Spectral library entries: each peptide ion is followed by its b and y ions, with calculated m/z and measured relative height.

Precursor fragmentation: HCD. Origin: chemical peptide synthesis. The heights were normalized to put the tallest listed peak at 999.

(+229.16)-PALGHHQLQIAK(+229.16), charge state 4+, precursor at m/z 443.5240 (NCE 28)
224.160	70	y2(2+)
280.702	20	y3(2+)
324.186	90	b7(3+)
353.216	40	b5(2+)
361.880	100	b8(3+)
376.276	679	y1
398.260	80	b2
404.566	460	b9(3+)
421.745	200	b6(2+)
442.261	20	b10(3+)
447.313	999	y2
485.775	649	b7(2+)
511.344	20	b3
542.317	559	b8(2+)
560.397	250	y3
568.366	20	b4
606.346	529	b9(2+)
662.888	50	b10(2+)
688.456	10	y4
705.424	50	b5
842.483	20	b6

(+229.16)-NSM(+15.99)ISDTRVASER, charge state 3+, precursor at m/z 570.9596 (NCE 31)
175.119	61	y1
409.728	999	y7(2+)
561.299	30	y5
768.880	30	b12(2+)
893.424	121	b6

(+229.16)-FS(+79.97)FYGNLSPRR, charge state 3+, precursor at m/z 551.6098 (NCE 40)
175.119	999	y1
214.640	110	y3(2+)
258.156	80	y4(2+)
314.698	50	y5(2+)
371.720	60	y6(2+)
377.239	130	b1
400.230	120	y7(2+)
428.273	220	y3
481.762	70	y8(2+)
515.305	180	y4
544.237	50	b2
555.296	70	y9(2+)
799.453	90	y7

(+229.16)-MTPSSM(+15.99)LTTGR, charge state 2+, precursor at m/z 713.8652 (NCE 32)
175.119	300	y1
232.140	100	y2
361.211	889	b1
462.258	999	b2
483.240	30	y9(2+)
547.320	80	y5
646.343	140	b4
733.375	170	b5
868.419	20	y8
880.411	160	b6
965.472	360	y9
993.495	120	b7
1066.520	210	y10
1094.542	50	b8
1252.611	60	b10

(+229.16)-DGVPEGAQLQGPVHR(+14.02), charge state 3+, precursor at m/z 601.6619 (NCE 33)
189.135	150	y1
261.661	50	y4(2+)
290.172	120	y5(2+)
326.194	110	y2
345.197	90	b1
354.201	40	y6(2+)
402.219	40	b2
410.743	100	y7(2+)
425.262	30	y3
474.772	40	y8(2+)
501.287	999	b3
510.291	20	y9(2+)
522.315	270	y4
538.802	40	y10(2+)
579.336	869	y5
598.340	10	b4
651.849	40	y12(2+)
707.395	639	y6
727.382	220	b5
784.404	370	b6
807.925	10	b14(2+)
820.479	310	y7
855.441	350	b7
948.537	70	y8
983.500	270	b8
1076.596	20	y10
1096.584	60	b9
1224.642	20	b10

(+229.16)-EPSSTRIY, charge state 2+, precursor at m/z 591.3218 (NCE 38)
182.081	120	y1
295.165	90	y2
359.213	889	b1
412.219	20	y7(2+)
444.243	839	b6(2+)
451.266	30	y3
456.266	30	b2
500.785	120	b7(2+)
543.298	160	b3
552.314	30	y4
630.330	200	b4
639.346	40	y5
726.378	40	y6
731.377	120	b5
823.431	999	y7

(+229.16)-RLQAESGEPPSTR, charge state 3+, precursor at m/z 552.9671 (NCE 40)
175.119	290	y1
193.639	90	b1(2+)
230.629	50	y4(2+)
250.181	20	b2(2+)
276.167	40	y2
279.156	260	y5(2+)
314.211	90	b3(2+)
349.729	40	b4(2+)
363.199	50	y3
386.271	40	b1
414.250	190	b5(2+)
457.766	110	b6(2+)
460.251	420	y4
486.277	260	b7(2+)
499.355	90	b2
550.799	829	b8(2+)
557.304	999	y5
599.325	230	b9(2+)
627.414	30	b3
647.851	10	b10(2+)
686.347	20	y6
691.367	20	b11(2+)
698.451	20	b4
741.891	30	b12(2+)
743.368	120	y7
827.494	50	b5
830.400	190	y8
959.443	70	y9
971.547	80	b7
1030.480	50	y10
1100.590	160	b8
1158.539	20	y11
1271.623	20	y12

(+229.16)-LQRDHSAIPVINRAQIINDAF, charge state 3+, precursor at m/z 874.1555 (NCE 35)
166.086	240	y1
237.123	80	y2
314.211	30	b3(2+)
343.254	50	b1
371.724	330	b4(2+)
440.254	60	b5(2+)
483.770	220	b6(2+)
519.288	999	b7(2+)
575.830	579	b8(2+)
624.357	110	b9(2+)
673.891	150	b10(2+)
730.433	90	b11(2+)
742.441	100	b4
787.454	30	b12(2+)
865.505	50	b13(2+)
879.500	30	b5
901.023	50	b14(2+)
965.053	130	b15(2+)
1021.595	110	b16(2+)
1037.569	80	b7
1078.137	80	b17(2+)
1135.158	50	b18(2+)
1150.653	140	b8
1161.601	40	y10
1192.672	160	b19(2+)
1274.685	50	y11
1373.754	40	y12
1470.806	270	y13

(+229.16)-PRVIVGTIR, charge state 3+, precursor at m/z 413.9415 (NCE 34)
175.119	999	y1
242.166	818	b2(2+)
291.700	91	b3(2+)
348.242	182	b4(2+)
389.251	91	y3
397.776	182	b5(2+)
426.287	272	b6(2+)
446.272	908	y4
476.811	818	b7(2+)
533.353	182	b8(2+)
545.341	545	y5
658.425	182	y6
757.493	91	y7

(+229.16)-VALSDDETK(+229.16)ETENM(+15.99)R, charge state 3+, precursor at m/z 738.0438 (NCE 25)
175.119	160	y1
329.239	240	b1
400.276	70	b2
436.197	210	y3
513.360	120	b3
627.321	320	y8(2+)
666.288	150	y5
691.843	999	y9(2+)
709.401	150	b9(2+)
715.419	619	b5
749.356	879	y10(2+)
773.922	450	b10(2+)
824.446	100	b11(2+)
830.446	699	b6
888.967	619	b12(2+)
906.928	140	y13(2+)
942.446	440	y14(2+)
945.988	130	b13(2+)
959.488	210	b7
1019.506	250	b14(2+)